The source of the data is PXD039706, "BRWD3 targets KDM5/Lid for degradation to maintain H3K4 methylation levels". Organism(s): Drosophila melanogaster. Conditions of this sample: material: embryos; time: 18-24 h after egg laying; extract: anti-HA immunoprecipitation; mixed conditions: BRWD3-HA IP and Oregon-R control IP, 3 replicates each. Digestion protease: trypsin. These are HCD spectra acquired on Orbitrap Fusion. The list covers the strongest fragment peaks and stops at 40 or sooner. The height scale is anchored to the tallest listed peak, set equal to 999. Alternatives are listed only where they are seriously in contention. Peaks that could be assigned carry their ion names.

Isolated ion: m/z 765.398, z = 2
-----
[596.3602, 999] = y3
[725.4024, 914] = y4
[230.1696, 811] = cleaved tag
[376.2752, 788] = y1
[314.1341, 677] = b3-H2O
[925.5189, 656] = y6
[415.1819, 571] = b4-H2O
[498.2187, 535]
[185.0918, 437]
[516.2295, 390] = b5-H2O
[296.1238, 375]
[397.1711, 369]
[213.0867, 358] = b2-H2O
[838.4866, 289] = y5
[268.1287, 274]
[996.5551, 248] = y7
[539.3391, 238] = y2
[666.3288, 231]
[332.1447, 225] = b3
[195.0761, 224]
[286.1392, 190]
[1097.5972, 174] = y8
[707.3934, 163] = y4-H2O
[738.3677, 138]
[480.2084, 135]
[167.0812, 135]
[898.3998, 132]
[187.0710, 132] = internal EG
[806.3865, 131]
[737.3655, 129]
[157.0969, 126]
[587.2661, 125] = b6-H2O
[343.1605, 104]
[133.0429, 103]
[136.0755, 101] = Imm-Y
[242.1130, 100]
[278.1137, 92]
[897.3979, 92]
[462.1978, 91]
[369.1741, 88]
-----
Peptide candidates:
1. [Acetyl]-STTTTASIEGYK[TMT6plex]	0.99
Mods: acetylation on the N-terminus and a TMT 6/10/11-plex tag on K12; Calculated mass: 1528.7824 Da; Intensity explained: 65%; Bonds covered: 9 of 11; Protein's organism: Drosophila melanogaster; Observed mass: 1528.781 Da; Order not shown by the fragments: S1-T3